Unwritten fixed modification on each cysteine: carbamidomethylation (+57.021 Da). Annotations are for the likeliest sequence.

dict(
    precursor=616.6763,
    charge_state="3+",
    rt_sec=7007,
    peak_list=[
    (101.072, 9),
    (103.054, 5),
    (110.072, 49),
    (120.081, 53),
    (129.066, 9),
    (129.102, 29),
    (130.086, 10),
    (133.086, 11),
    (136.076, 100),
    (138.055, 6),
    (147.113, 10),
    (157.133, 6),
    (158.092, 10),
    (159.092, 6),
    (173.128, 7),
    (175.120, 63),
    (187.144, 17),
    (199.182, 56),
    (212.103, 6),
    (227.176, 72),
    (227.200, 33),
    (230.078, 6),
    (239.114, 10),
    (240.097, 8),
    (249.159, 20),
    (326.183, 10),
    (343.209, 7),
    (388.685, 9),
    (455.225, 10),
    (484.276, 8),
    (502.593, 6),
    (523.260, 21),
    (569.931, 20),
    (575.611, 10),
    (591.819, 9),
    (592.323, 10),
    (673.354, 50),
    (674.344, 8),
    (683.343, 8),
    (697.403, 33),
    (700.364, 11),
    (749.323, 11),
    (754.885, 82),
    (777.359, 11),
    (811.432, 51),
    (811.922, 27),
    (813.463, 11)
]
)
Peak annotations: 136.076 immonium Y, 158.092 y1-NH3, 175.120 y1, 199.182 a2, 227.176 b2, 326.183 y3-NH3, 343.209 y3, 484.276 y9²⁺, 591.819 y11²⁺, 592.323 y11²⁺ 13C, 673.354 y12²⁺, 697.403 y7, 754.885 y13²⁺, 811.432 y14²⁺
Proposed peptide: LLIYYTNNRPSGIPAR
Estimated confidence: firm
Next best: -
Monoisotopic mass: 1847.0054 Da
Mass error: +0.9 ppm
Neutral mass: 1847.007 Da

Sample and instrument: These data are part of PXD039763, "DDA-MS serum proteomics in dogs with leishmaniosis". Sampled organism(s): Canis lupus familiaris. Enzyme: trypsin. These spectra were measured on Q Exactive.